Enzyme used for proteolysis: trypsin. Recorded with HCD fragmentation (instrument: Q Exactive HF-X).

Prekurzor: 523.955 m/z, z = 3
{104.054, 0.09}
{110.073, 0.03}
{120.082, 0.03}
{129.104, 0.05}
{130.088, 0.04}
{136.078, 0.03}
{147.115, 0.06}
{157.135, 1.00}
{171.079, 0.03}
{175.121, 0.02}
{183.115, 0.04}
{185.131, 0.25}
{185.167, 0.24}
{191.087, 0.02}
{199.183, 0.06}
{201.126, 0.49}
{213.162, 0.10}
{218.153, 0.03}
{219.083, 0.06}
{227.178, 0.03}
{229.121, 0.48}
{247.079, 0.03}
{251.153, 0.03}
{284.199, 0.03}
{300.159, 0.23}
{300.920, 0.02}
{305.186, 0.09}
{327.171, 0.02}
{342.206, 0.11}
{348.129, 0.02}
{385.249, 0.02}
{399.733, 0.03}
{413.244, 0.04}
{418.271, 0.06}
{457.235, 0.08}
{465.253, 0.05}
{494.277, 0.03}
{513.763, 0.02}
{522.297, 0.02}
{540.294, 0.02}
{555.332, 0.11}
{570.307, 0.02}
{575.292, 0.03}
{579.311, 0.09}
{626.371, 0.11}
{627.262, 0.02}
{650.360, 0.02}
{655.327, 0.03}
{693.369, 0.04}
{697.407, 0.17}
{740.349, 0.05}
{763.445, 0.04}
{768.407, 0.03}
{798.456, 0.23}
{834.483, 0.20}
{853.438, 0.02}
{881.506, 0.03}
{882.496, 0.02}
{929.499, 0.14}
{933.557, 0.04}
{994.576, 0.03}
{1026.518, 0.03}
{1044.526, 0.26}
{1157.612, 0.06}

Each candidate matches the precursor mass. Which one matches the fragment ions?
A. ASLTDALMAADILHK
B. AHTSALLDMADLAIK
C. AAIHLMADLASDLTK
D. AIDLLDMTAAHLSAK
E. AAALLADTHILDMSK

Answer: D, AIDLLDMTAAHLSAK. Looking at matched b and y ions, we get 1 for A, 1 for B, 1 for C, 18 for D and 1 for E.

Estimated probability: 99%
Interpreted peaks: 104.054: immonium M; 110.073: immonium H; 129.104: y1-H2O; 130.088: y1-NH3; 147.115: y1; 157.135: a2; 185.131: b2; 199.183: internal-LL-CO; 201.126: y2-NH3; 218.153: y2; 219.083: internal-DM-CO; 227.178: internal-LL; 229.121: internal-ID; 247.079: internal-DM; 251.153: internal-HL; 300.159: b3; 305.186: y3; 342.206: internal-IDL; 348.129: internal-DMT; 385.249: a4; 399.733: y8²⁺; 413.244: b4; 418.271: y4; 457.235: internal-DLLD; 465.253: y9²⁺; 513.763: y10-H2O²⁺; 555.332: y5; 570.307: y11-H2O²⁺; 579.311: y11²⁺; 626.371: y6; 693.369: y13²⁺; 697.407: y7; 798.456: y8; 929.499: y9; 1026.518: y10-H2O; 1044.526: y10; 1157.612: y11
Likely interfering peptide: IVALQDFIK/2 at m/z 523.82, with 213.162: b2; 284.199: b3; 522.297: y4; 650.360: y5; 763.445: y6; 834.483: y7; 933.557: y8